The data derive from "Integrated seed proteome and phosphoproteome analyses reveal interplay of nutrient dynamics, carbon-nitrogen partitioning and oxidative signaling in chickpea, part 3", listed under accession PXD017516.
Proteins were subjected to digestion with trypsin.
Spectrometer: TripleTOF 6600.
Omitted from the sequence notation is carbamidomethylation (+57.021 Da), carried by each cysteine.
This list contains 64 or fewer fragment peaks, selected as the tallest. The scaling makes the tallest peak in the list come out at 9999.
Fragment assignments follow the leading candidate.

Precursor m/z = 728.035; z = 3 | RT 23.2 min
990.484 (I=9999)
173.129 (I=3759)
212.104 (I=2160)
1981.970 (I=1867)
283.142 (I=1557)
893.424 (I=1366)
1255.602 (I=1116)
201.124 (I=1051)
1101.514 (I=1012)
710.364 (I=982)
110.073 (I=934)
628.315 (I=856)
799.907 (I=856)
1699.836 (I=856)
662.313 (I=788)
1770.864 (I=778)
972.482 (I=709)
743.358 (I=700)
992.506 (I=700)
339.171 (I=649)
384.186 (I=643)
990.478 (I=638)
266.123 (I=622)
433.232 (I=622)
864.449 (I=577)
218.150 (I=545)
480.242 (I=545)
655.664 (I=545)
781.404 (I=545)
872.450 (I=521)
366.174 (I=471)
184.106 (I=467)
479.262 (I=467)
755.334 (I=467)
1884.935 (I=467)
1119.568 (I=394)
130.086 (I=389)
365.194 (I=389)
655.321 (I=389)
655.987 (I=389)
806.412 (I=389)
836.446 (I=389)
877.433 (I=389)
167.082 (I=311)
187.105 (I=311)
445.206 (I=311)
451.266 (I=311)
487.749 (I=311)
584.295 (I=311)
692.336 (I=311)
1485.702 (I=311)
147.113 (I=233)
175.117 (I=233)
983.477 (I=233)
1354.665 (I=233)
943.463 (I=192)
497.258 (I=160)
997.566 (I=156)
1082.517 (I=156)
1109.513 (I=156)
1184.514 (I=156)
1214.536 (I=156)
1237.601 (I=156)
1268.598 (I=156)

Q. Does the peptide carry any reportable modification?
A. Nope.

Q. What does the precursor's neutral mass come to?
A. The m/z less the proton mass (1.00728), all multiplied by 3, is 2181.083 Da.

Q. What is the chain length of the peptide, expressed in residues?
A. 22 residues long.

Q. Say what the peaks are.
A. 110.073 imm(H) | 130.086 y1-NH3 | 147.113 y1 | 173.129 a2 | 184.106 int. PN-CO | 201.124 b2 | 212.104 int. PN | 218.150 y2 | 266.123 int. HQ | 365.194 int. VHQ | 384.186 int. PNAT | 433.232 y4 | 584.295 b6 | 628.315 y13++ | 743.358 y15++ | 799.907 y16++ | 806.412 y9 | 877.433 y18-NH3++ | 893.424 y10 | 972.482 y11-H2O | 990.484 y11 | 1101.514 y12-NH3 | 1237.601 y13-H2O | 1255.602 y13 | 1354.665 y14 | 1485.702 y15 | 1699.836 y17 | 1770.864 y18 | 1884.935 y19 | 1981.970 y20

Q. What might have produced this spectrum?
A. SLPNATIMVHQPSGGTGTSQAK - confident

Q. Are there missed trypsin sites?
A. No, none.